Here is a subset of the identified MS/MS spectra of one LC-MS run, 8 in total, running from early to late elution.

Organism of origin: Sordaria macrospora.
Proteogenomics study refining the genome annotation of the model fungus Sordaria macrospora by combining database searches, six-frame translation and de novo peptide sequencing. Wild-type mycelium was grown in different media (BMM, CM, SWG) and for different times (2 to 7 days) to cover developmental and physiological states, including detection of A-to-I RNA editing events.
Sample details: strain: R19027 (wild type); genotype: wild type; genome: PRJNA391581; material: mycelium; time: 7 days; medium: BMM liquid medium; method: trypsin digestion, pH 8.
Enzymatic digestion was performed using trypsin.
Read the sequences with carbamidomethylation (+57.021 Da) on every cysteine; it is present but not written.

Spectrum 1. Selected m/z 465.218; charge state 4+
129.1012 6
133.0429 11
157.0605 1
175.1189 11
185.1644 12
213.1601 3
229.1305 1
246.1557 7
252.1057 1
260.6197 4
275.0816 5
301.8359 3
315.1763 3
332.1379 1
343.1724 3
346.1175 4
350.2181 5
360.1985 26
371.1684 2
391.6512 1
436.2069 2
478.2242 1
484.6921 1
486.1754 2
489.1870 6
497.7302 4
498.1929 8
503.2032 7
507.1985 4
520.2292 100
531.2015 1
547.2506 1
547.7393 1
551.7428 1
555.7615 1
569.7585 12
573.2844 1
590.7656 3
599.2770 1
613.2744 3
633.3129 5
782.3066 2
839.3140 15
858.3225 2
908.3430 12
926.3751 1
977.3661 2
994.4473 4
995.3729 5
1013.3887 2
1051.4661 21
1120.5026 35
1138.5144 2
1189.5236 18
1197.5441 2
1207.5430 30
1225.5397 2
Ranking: {"LVHDREEDGSSICNAR": "99%"}
Backbone bonds with an ion: 9 of 15
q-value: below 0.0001
Protein: MOB2 protein (SMACR_04592, A0A8S9A766)
Measured neutral mass: 1856.843 Da
Peaks accounted for:
y(4): 520.2292
b(10)-H2O: 1120.5026
b(11)-H2O: 1207.5430
y(3): 360.1985
a(2): 185.1644
b(10)++: 569.7585
y(1): 175.1189
C(cam) immonium: 133.0429
y(4)-NH3: 503.2032
y(2): 246.1557
internal CN: 275.0816
b(3): 350.2181
y(5): 633.3129
y(4)++: 260.6197
internal CNA: 346.1175
b(8): 994.4473
b(8)++: 497.7302
b(11)++: 613.2744
y(3)-NH3: 343.1724
b(2): 213.1601
b(11): 1225.5397
a(11): 1197.5441
b(10): 1138.5144
y(2)-NH3: 229.1305
y(4)-NH3++: 252.1057

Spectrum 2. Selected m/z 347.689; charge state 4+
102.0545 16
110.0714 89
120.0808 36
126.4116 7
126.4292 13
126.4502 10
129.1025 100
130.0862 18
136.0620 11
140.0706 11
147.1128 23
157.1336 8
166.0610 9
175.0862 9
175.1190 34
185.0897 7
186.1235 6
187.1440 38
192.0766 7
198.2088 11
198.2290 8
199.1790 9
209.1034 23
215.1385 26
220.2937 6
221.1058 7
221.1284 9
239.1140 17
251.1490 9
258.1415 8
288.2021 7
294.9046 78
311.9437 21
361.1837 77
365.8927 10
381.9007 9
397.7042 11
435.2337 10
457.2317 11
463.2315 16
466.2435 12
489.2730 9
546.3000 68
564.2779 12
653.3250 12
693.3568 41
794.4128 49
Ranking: {"IETLHTFGKGER": "99%"}
Backbone bonds with an ion: 7 of 11
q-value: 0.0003
Protein: phosphatidylinositol-3,4,5-trisphosphate 3-phosphatase (SMACR_00773, A0A8S9A2H1)
Measured neutral mass: 1386.727 Da
Peaks accounted for:
H immonium: 110.0714
y(3): 361.1837
y(5): 546.3000
y(7): 794.4128
y(6): 693.3568
F immonium: 120.0808
y(1): 175.1190
a(2): 215.1385
internal HT: 239.1140
E immonium: 102.0545
y(8)++: 466.2435
y(7)++: 397.7042
y(8)-H2O++: 457.2317
y(4): 489.2730
internal LH: 251.1490
internal GK: 186.1235

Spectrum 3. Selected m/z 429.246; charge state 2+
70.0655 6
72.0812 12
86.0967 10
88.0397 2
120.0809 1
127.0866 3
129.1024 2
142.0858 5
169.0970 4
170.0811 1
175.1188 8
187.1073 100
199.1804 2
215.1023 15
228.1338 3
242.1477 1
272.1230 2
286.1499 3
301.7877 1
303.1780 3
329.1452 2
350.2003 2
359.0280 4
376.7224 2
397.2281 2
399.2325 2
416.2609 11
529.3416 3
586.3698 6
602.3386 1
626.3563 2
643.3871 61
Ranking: {"DVGGLLQR": "99%"}
Backbone bonds with an ion: 6 of 7
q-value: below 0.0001
Protein: Methyltransferase type 11 domain-containing protein (SMACR_09494, A0A8S8ZFD4)
Measured neutral mass: 856.477 Da
Peaks accounted for:
a(2): 187.1073
y(6): 643.3871
b(2): 215.1023
V immonium: 72.0812
y(3): 416.2609
L/I immonium: 86.0967
y(1): 175.1188
y(5): 586.3698
y(2): 303.1780
y(4): 529.3416
y(2)-NH3: 286.1499
internal GGL: 228.1338
a(1): 88.0397
y(3)-NH3: 399.2325
b(4): 329.1452
y(6)-NH3: 626.3563
b(3): 272.1230
internal LQ: 242.1477

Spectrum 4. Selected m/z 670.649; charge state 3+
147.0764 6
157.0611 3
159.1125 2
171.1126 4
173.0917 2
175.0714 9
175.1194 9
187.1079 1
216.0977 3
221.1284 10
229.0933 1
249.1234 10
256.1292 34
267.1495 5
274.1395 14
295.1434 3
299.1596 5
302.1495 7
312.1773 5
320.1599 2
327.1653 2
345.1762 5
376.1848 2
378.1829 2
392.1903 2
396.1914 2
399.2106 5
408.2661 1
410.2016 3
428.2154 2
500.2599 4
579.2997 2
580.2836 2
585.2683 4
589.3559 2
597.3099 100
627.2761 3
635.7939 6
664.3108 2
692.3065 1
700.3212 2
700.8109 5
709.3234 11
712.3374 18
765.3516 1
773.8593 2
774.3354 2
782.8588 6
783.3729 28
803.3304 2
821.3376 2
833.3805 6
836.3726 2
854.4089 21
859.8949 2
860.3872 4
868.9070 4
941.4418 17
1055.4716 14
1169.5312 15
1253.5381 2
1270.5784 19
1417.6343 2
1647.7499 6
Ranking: {"SSVATFFTNNSAADPTSHR": "99%"}
Backbone bonds with an ion: 17 of 18
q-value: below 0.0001
Protein: Rap-GAP domain-containing protein (SMACR_04481, A0A8S8ZYB2)
Measured neutral mass: 2008.925 Da
Peaks accounted for:
y(5): 597.3099
b(3)-H2O: 256.1292
y(7): 783.3729
y(8): 854.4089
y(12): 1270.5784
y(6): 712.3374
y(9): 941.4418
y(11): 1169.5312
y(10): 1055.4716
b(3): 274.1395
y(13)++: 709.3234
internal TF: 249.1234
internal TF-CO: 221.1284
b(2): 175.0714
y(1): 175.1194
internal ATF-H2O: 302.1495
y(12)++: 635.7939
y(15)-H2O: 1647.7499
y(14)++: 782.8588
a(2): 147.0764
y(15)++: 833.3805
y(2): 312.1773
y(3): 399.2106
y(13)-NH3++: 700.8109
y(5)++: 299.1596
b(4): 345.1762
internal FF-CO: 267.1495
y(4): 500.2599
y(16)++: 868.9070
internal VA: 171.1126
y(16)-NH3++: 860.3872
y(11)++: 585.2683
y(12)-NH3++: 627.2761
internal TN: 216.0977
internal FF: 295.1434
b(2)-H2O: 157.0611
internal AT: 173.0917
y(13)-H2O++: 700.3212
y(12)-NH3: 1253.5381
y(5)-NH3: 580.2836
y(13): 1417.6343
y(16)-H2O++: 859.8949
internal SV-CO: 159.1125
y(7)++: 392.1903
y(14)-H2O++: 773.8593
internal ATF: 320.1599
internal TFF-H2O: 378.1829
b(4)-H2O: 327.1653
y(5)-H2O: 579.2997
internal TFF: 396.1914
b(5)-H2O: 428.2154
internal SV: 187.1079
internal NN: 229.0933

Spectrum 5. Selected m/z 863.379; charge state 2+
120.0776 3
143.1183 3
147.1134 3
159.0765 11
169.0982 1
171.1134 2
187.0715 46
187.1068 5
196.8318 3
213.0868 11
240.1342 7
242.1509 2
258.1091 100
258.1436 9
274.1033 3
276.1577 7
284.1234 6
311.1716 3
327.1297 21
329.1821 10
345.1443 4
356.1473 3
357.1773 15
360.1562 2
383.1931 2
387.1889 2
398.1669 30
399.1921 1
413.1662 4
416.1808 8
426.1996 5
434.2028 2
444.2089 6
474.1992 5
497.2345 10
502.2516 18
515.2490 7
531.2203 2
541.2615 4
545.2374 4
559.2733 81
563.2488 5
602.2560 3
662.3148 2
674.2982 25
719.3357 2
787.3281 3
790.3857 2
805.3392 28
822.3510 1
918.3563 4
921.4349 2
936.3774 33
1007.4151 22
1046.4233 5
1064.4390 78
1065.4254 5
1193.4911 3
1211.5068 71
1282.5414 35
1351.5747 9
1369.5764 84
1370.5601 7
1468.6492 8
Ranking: {"DAAVSAFGAMMDGPEEK": "99%"}
Backbone bonds with an ion: 14 of 16
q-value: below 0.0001
Protein: Importin-95 (SMACR_05454, A0A8S8ZI08)
Measured neutral mass: 1724.743 Da
Peaks accounted for:
b(3): 258.1091
y(13): 1369.5764
y(5): 559.2733
y(10): 1064.4390
y(11): 1211.5068
b(2): 187.0715
y(12): 1282.5414
y(8): 936.3774
y(7): 805.3392
y(6): 674.2982
y(9): 1007.4151
y(4): 502.2516
b(4): 357.1773
a(2): 159.0765
b(6)-H2O: 497.2345
a(4): 329.1821
y(2)-H2O: 258.1436
y(13)-H2O: 1351.5747
y(14): 1468.6492
b(6): 515.2490
y(2): 276.1577
internal GPE: 284.1234
b(5): 444.2089
b(5)-H2O: 426.1996
internal VS: 187.1068
y(10)-H2O: 1046.4233
internal GPEE: 413.1662
y(5)-H2O: 541.2615
y(11)-H2O: 1193.4911
internal AV-CO: 143.1183
internal PEE: 356.1473
y(1): 147.1134
y(7)-H2O: 787.3281
internal AV: 171.1134
internal AAV: 242.1509
y(3)-H2O: 387.1889
b(8): 719.3357
b(7): 662.3148
internal VS-H2O: 169.0982

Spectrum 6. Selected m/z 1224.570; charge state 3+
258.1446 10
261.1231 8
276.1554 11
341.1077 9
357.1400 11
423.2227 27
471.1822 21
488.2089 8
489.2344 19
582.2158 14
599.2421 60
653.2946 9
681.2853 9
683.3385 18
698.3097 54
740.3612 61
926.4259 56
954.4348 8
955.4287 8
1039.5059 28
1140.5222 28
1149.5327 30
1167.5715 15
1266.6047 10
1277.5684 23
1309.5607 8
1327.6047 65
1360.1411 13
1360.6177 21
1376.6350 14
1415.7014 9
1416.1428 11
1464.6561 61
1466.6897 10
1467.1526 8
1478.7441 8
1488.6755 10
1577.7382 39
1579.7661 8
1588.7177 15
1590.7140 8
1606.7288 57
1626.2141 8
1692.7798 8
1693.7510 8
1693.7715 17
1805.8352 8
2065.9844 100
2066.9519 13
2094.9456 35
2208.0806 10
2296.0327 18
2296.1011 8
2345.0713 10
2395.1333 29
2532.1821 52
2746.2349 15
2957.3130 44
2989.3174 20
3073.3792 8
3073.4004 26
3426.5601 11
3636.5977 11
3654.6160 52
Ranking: {"[Acetyl]-ADQNQVQQWHVTEPYLDLHCQLGEGPYFEK": "99%"}
Backbone bonds with an ion: 21 of 29
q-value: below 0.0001
Protein: SMP-30/Gluconolactonase/LRE-like region domain-containing protein (SMACR_06488, A0A8S8ZM65)
Measured neutral mass: 3670.688 Da
Peaks accounted for:
y(17): 2065.9844
y(11): 1327.6047
y(6): 740.3612
y(12): 1464.6561
b(5): 599.2421
b(13): 1606.7288
y(8): 926.4259
b(6): 698.3097
y(21): 2532.1821
y(24)-NH3: 2957.3130
y(13): 1577.7382
b(17): 2094.9456
y(20): 2395.1333
y(9): 1039.5059
b(9): 1140.5222
y(3): 423.2227
y(25): 3073.4004
b(10): 1277.5684
b(4): 471.1822
b(25): 2989.3174
internal PYLD: 489.2344
y(5): 683.3385
y(19): 2296.0327
y(10): 1167.5715
b(22): 2746.2349
b(13)-H2O: 1588.7177
b(5)-NH3: 582.2158
b(11): 1376.6350
a(17): 2066.9519
y(2): 276.1554
y(28)-NH3: 3426.5601
b(3): 357.1400
y(2)-H2O: 258.1446
y(21)++: 1266.6047
b(19): 2345.0713
b(24)++: 1466.6897
b(6)-NH3: 681.2853
b(8): 954.4348
y(15): 1805.8352
y(14): 1692.7798
internal PY: 261.1231

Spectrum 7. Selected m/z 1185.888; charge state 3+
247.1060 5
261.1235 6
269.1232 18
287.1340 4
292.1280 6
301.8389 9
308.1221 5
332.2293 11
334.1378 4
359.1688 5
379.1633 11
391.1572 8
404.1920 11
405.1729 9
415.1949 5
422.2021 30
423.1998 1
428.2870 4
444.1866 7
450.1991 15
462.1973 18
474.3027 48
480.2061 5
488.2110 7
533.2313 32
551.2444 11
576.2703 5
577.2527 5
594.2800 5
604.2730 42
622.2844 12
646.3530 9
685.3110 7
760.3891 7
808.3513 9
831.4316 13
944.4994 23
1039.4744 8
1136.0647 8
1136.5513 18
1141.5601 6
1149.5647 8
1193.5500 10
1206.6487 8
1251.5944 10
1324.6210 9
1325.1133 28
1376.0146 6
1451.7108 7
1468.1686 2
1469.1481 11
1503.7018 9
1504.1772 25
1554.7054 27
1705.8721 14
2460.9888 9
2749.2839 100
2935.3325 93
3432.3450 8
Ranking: {"AASGYTAWTFDDWTYDNLRDYVLANGDAAGKK": "90%"}
Backbone bonds with an ion: 12 of 31
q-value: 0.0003
Protein: MSC1 protein (SMACR_07332, A0A8S8ZCX6)
Measured neutral mass: 3554.642 Da
Peaks accounted for:
y(5): 474.3027
b(7)-H2O: 604.2730
b(6)-H2O: 533.2313
a(5): 422.2021
y(10): 944.4994
b(4)-H2O: 269.1232
b(5): 450.1991
y(9): 831.4316
b(7): 622.2844
internal ASGY: 379.1633
y(3): 332.2293
b(6): 551.2444
y(7): 646.3530
b(8): 808.3513
y(12): 1206.6487
y(8): 760.3891
internal SGY: 308.1221
internal TAW: 359.1688
b(4): 287.1340

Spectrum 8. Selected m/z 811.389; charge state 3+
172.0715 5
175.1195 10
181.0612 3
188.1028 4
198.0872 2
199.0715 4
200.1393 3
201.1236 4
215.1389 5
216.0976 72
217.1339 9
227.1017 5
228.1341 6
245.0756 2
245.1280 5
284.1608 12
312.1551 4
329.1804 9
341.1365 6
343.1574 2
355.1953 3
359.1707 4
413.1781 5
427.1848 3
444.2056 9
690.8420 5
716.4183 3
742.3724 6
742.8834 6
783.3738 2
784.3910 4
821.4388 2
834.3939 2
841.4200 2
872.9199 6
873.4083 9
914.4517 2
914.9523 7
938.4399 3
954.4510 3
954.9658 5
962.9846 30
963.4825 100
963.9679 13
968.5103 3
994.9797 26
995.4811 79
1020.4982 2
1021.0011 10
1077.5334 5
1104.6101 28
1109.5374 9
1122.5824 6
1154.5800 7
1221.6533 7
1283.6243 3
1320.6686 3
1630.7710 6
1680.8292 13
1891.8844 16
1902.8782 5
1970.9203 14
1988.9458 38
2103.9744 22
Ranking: {"TNLDPFNM[Oxidation]YTDEEIFAALRR": "99%"}
Backbone bonds with an ion: 10 of 19
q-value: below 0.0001
Protein: ATP-dependent bile acid permease (SMACR_03122, A0A8S8ZWK8)
Measured neutral mass: 2431.145 Da
Peaks accounted for:
b(2): 216.0976
y(16): 1988.9458
y(9): 1104.6101
y(16)++: 994.9797
y(17): 2103.9744
y(15): 1891.8844
y(16)-H2O: 1970.9203
y(14)-CH4SO: 1680.8292
y(1): 175.1195
internal PF-CO: 217.1339
b(3): 329.1804
b(4): 444.2056
internal NL: 228.1341
y(12)++: 742.3724
y(13): 1630.7710
y(14)++: 872.9199
internal PF: 245.1280
internal PFN: 359.1707
b(3)-NH3: 312.1551
b(2)-NH3: 199.0715
a(2): 188.1028
y(11): 1320.6686
y(6)-NH3: 716.4183
b(4)-NH3: 427.1848
internal NL-CO: 200.1393
internal NLD: 343.1574
b(2)-H2O: 198.0872
internal DE: 245.0756